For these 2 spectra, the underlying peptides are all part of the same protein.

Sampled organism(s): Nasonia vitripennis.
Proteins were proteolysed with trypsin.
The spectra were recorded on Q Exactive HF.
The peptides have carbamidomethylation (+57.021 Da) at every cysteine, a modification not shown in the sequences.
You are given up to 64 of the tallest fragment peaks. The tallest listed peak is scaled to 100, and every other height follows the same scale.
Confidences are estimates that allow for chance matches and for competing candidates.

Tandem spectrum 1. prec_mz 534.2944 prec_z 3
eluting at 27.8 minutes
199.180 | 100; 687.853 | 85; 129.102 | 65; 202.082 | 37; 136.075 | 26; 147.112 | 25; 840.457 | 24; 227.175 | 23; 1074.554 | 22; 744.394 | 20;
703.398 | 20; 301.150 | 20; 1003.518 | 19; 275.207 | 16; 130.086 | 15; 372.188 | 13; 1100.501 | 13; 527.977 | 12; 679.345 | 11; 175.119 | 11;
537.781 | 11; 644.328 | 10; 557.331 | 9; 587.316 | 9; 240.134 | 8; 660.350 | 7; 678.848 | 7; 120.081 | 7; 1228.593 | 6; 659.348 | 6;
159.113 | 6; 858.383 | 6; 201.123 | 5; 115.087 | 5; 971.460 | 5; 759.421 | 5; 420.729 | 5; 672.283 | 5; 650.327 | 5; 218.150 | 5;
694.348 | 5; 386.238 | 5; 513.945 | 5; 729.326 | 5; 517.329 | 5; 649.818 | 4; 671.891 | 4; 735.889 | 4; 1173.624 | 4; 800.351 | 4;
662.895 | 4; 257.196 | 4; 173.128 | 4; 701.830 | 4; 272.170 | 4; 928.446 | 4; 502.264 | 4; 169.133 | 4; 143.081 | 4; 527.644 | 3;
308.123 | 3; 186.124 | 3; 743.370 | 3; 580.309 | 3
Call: IISNVAYHGELEKK
Certainty: 99%
Fragment matches:
129.102,y1-18
130.086,y1-17
136.075,immonium Y
147.112,y1
173.128,int IS-28
199.180,a2
201.123,int IS
202.082,int SN
227.175,b2
257.196,y2-18
275.207,y2
301.150,int SNV
372.188,int SNVA
386.238,y3-18
420.729,y7^2
502.264,y8^2
517.329,y4
537.781,y9^2
587.316,y10^2
678.848,y12-18^2
679.345,y12-17^2
687.853,y12^2
703.398,y6
744.394,y13^2
840.457,y7
1003.518,y8
1074.554,y9
1173.624,y10

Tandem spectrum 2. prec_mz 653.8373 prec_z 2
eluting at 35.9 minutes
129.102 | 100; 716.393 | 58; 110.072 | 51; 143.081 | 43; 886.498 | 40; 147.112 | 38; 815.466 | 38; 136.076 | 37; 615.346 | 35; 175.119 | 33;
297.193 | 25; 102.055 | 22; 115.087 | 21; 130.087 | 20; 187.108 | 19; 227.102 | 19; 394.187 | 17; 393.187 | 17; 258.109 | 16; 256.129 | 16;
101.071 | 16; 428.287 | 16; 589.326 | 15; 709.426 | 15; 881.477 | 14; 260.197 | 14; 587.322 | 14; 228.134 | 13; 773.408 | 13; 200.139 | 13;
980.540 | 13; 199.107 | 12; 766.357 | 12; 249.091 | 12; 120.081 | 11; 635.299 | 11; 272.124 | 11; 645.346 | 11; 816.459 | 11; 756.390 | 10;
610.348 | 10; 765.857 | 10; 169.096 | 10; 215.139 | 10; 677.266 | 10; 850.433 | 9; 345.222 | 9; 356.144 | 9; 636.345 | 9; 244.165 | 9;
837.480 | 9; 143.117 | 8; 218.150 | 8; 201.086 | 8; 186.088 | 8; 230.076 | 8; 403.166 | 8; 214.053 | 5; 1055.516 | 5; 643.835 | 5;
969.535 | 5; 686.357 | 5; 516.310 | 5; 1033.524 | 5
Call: ATTM(+15.99)AVTPELTR
Certainty: 99%
Fragment matches:
102.055,immonium E
175.119,y1
256.129,b3-18
403.166,b4-18
615.346,y5
716.393,y6
815.466,y7
886.498,y8
969.535,y9-64

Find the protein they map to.
LIM and SH3 domain protein Lasp (A0A7M7LJ95).

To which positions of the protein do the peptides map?
ATTMAVTPELTR (62-73), IISNVAYHGELEKK (115-128).

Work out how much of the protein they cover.
covered=26; length=334 residues; coverage=8%